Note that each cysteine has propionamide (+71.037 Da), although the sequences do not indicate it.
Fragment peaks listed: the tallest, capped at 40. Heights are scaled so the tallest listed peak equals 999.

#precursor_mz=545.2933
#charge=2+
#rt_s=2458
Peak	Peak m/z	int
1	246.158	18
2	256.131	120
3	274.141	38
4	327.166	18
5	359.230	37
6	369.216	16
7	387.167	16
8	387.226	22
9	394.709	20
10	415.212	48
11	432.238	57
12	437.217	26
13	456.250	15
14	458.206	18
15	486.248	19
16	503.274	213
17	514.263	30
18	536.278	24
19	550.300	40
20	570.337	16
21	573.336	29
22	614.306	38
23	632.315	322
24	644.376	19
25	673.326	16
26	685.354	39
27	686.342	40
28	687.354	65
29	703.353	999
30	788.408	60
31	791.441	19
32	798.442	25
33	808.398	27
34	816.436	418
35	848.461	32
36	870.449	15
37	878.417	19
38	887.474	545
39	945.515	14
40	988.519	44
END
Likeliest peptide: APLGTNFVDR, 60%
Observed mass: 1088.572 Da
Fragment assignments: y4 536.278, y7 808.398, y5-18 632.315

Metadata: The sample was obtained from Homo sapiens. Protease: trypsin. Instrument of acquisition: timsTOF Pro.